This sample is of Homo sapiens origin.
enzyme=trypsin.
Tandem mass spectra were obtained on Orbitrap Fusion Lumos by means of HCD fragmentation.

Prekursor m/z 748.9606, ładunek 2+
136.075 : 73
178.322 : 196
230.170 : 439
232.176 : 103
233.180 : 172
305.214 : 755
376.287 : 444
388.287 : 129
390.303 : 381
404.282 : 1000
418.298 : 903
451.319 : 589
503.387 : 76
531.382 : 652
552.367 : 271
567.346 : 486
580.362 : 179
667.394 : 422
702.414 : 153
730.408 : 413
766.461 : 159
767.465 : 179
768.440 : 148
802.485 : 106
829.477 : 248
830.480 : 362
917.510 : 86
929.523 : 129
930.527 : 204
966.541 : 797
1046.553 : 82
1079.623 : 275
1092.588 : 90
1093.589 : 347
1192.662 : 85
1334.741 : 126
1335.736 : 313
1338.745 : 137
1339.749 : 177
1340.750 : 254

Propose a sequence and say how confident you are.
(tmtpro)-ILPTSETK(tmtpro)
Confidence: almost certain, 99%

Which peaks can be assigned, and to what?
[(418.298, "b1"), (966.541, "y6"), (305.214, "cleaved tag"), (531.382, "b2"), (451.319, "y1"), (390.303, "a1"), (1079.623, "y7"), (552.367, "y2"), (768.440, "y4"), (503.387, "a2")]
Probable second peptide in the scan: (tmtpro)-VYYVSEK(tmtpro) (2+, m/z 748.43): b2 567.346, y2 580.362, y3 667.394, b3 730.408, y4 766.461, b4 829.477, y5 929.523, y6 1092.588